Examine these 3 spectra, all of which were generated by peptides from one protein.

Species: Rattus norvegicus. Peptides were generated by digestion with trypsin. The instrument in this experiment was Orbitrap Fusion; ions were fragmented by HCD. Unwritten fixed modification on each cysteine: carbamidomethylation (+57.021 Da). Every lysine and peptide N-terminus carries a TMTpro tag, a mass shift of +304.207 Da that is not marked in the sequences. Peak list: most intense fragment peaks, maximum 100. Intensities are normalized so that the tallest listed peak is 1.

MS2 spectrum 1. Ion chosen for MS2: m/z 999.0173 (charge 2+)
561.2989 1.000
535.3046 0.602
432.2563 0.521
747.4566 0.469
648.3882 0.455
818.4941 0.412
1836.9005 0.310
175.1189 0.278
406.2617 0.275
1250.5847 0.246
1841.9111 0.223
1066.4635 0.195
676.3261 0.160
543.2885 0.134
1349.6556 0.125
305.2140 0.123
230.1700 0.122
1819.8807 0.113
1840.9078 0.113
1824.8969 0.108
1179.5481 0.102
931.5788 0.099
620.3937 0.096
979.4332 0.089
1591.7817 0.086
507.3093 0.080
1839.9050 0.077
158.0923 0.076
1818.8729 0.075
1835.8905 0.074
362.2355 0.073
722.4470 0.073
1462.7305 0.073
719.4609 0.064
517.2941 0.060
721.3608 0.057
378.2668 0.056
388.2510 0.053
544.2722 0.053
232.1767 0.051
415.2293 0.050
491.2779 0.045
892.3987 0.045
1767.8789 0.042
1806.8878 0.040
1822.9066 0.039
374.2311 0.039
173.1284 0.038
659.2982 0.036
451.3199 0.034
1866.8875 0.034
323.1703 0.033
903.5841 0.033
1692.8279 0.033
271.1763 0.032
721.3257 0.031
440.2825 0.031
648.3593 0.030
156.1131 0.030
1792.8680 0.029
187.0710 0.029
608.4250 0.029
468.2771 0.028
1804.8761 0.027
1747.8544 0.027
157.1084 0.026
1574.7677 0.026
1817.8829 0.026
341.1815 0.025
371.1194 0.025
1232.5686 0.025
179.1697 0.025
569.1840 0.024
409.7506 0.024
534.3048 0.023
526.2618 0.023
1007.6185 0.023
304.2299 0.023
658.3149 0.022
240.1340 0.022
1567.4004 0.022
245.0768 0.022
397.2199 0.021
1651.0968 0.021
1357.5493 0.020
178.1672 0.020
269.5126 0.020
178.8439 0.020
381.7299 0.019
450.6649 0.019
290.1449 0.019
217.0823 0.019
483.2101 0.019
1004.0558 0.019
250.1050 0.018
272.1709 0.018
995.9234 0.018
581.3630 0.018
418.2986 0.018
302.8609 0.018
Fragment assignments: 175.1189 = y1, 432.2563 = y4, 561.2989 = y5, 676.3261 = y6, 892.3987 = y8, 979.4332 = y9, 1066.4635 = y10, 1179.5481 = y11, 1250.5847 = y12, 1349.6556 = y13, 1462.7305 = y14, 1591.7817 = y15, 406.2617 = b1, 535.3046 = b2, 648.3882 = b3, 747.4566 = b4, 818.4941 = b5, 931.5788 = b6, 157.1084 = y1-H2O, 158.0923 = y1-NH3, 271.1763 = y2-NH3, 415.2293 = y4-NH3, 543.2885 = y5-H2O, 544.2722 = y5-NH3, 658.3149 = y6-H2O, 659.2982 = y6-NH3, 1232.5686 = y12-H2O, 1574.7677 = y15-NH3, 517.2941 = b2-H2O, 378.2668 = a1, 507.3093 = a2, 620.3937 = a3, 719.4609 = a4, 903.5841 = a6, 187.0710 = internal EG, 217.0823 = internal SE, 245.0768 = internal ED, 305.2140 = cleaved tag
Top hit: TELVAISSSEDEGSLR
Probability correct: 99%

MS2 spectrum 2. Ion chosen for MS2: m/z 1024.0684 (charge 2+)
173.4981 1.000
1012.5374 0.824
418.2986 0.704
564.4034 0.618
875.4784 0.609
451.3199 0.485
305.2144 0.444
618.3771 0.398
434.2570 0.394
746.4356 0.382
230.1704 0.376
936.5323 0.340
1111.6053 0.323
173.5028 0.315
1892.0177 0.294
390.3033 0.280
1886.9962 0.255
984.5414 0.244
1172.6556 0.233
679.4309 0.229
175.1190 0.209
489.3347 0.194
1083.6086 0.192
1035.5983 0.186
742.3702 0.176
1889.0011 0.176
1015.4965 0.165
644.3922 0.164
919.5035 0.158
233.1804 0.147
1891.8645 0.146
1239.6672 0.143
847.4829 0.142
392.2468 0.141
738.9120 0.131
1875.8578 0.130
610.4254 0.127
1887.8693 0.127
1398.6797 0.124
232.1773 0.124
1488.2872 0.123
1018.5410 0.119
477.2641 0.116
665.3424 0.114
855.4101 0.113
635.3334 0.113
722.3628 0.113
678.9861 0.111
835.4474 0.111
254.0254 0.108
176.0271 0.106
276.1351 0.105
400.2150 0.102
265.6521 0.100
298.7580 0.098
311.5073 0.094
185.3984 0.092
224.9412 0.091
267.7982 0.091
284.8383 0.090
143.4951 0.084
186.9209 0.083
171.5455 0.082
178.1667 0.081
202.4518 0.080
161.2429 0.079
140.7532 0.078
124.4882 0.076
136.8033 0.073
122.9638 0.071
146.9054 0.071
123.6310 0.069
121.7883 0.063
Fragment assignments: 451.3199 = y1, 564.4034 = y2, 679.4309 = y3, 936.5323 = y5, 1035.5983 = y6, 1172.6556 = y7, 418.2986 = b1, 489.3347 = b2, 618.3771 = b3, 746.4356 = b4, 875.4784 = b5, 1012.5374 = b6, 1111.6053 = b7, 1239.6672 = b8, 742.3702 = b10(2+), 919.5035 = y5-NH3, 390.3033 = a1, 847.4829 = a5, 984.5414 = a6, 1083.6086 = a7, 305.2144 = cleaved tag
Top hit: IAEQEHVQEDLK
Probability correct: 99%

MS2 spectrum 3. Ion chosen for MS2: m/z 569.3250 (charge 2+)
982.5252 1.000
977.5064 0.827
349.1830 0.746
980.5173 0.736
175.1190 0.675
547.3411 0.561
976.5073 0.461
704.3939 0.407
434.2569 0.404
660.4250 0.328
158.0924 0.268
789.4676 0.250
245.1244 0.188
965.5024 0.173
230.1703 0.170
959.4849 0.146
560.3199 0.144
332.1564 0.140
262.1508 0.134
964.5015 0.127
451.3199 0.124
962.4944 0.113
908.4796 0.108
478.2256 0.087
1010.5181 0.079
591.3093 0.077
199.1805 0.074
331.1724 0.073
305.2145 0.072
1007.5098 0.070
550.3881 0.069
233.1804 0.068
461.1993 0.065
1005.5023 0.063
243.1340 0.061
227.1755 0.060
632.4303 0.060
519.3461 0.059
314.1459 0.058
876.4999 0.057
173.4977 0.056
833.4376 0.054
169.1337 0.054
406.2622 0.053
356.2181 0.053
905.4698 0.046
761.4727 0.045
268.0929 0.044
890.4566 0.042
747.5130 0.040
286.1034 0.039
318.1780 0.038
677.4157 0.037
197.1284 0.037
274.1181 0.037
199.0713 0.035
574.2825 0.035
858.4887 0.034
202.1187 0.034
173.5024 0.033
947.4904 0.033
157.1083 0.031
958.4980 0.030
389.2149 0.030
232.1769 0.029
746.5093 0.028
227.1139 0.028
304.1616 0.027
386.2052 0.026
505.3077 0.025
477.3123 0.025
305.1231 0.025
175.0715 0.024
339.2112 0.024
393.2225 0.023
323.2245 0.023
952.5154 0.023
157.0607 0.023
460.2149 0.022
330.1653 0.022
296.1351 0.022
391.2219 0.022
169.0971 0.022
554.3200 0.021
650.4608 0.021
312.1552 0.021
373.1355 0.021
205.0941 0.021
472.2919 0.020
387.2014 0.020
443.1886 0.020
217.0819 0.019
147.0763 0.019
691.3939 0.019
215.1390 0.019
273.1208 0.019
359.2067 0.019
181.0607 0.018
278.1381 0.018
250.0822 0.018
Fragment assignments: 175.1190 = y1, 262.1508 = y2, 349.1830 = y3, 478.2256 = y4, 591.3093 = y5, 704.3939 = y6, 434.2569 = b1, 547.3411 = b2, 660.4250 = b3, 789.4676 = b4, 876.4999 = b5, 157.1083 = y1-H2O, 158.0924 = y1-NH3, 245.1244 = y2-NH3, 331.1724 = y3-H2O, 332.1564 = y3-NH3, 460.2149 = y4-H2O, 461.1993 = y4-NH3, 574.2825 = y5-NH3, 858.4887 = b5-H2O, 406.2622 = a1, 519.3461 = a2, 632.4303 = a3, 761.4727 = a4, 560.3199 = parent-H2O(2+), 147.0763 = internal SS-CO, 157.0607 = internal SS-H2O, 175.0715 = internal SS, 199.0713 = internal ES-H2O, 199.1805 = internal LI-CO, 215.1390 = internal IE-CO, 217.0819 = internal ES, 227.1755 = internal LI, 243.1340 = internal IE, 312.1552 = internal IES-H2O, 330.1653 = internal IES, 356.2181 = internal LIE, 305.2145 = cleaved tag
Top hit: ELIESSR
Probability correct: 99%

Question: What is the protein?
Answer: Microtubule-actin cross-linking factor 1 (Macf1, D3ZHV2).